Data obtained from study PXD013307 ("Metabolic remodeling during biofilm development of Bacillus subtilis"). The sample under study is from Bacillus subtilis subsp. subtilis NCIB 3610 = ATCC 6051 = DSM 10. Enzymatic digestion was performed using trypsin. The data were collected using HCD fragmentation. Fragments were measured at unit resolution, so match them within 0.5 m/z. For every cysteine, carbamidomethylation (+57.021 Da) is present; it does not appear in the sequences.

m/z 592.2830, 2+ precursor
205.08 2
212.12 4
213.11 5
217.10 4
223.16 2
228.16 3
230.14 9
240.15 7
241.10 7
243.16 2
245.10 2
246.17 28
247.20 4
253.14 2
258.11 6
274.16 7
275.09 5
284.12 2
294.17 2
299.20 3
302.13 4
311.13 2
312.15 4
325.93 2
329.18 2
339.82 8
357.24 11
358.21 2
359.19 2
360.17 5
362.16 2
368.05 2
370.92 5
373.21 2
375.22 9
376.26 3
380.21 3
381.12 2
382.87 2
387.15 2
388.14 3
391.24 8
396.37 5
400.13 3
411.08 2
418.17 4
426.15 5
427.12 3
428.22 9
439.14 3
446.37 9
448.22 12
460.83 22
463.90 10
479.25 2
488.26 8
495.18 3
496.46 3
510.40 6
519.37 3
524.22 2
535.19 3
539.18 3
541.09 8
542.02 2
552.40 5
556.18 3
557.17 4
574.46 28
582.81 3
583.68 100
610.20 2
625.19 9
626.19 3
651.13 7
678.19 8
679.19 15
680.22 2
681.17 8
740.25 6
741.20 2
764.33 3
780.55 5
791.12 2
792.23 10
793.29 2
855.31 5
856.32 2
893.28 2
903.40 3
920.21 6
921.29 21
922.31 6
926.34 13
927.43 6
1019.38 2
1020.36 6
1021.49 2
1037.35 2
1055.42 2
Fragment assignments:
246.17: y2
375.22: y3
488.26: y4
625.19: y5
855.31: y7
428.22: y7++
926.34: y8
463.90: y8++
1055.42: y9
258.11: b2
329.18: b3
228.16: y2-H2O
357.24: y3-H2O
240.15: b2-H2O
241.10: b2-NH3
311.13: b3-H2O
312.15: b3-NH3
426.15: b4-H2O
678.19: b6-H2O
679.19: b6-NH3
792.23: b7-NH3
921.29: b8-NH3
460.83: b8-H2O++
1019.38: b9-H2O
1020.36: b9-NH3
230.14: a2
583.68: precursor-H2O++
376.26: y3 isotope
626.19: y5 isotope
680.22: b6-NH3 isotope
793.29: b7-NH3 isotope
856.32: y7 isotope
922.31: b8-NH3 isotope
927.43: y8 isotope
1021.49: b9-NH3 isotope
Top candidate: QEADDHIEVK (confidence 99%)
Formula: C49H78N14O20 | Monoisotopic mass: 1182.5517 Da | Backbone bonds with an ion: 7 of 9 | Protein's organism: Bacillus subtilis | Neutral mass: 1182.551 Da | Order taken from the database: V9-K10